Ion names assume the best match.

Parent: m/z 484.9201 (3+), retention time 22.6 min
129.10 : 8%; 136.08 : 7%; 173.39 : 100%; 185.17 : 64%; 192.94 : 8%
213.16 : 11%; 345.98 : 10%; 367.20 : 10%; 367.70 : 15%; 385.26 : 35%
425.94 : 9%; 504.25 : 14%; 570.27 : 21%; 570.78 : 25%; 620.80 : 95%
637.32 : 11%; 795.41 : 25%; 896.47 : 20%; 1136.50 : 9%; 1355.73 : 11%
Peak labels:
385.26	y3
795.41	y7
896.47	y8
570.27	y10++
620.80	y11++
213.16	b2
504.25	y9-NH3++
185.17	a2
570.78	y10++ isotope
Call: LVTDQTSAHDPLR
Est. probability: 0.90
PTMs: none
Calculated mass: 1451.7369 Da
Protein match: Urocanate hydratase (hutU, A0A0D8FVF6)
Taxon: Ferrimicrobium acidiphilum
Neutral mass: 1451.738 Da
Specificity: one end was not made by the enzyme
Order not fixed by the main ion series: L1-V2, D4-Q5, S7-D10, P11-R13

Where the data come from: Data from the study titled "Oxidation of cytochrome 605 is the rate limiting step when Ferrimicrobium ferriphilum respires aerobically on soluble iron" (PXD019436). Source species: Ferrimicrobium acidiphilum DSM 19497. Experimental condition: run type: fraction series; strain: DSM 19497; material: cells; fraction: basic reverse phase fraction 06. Digestion was done with trypsin. Mass spectrometer Orbitrap Fusion, fragmentation HCD.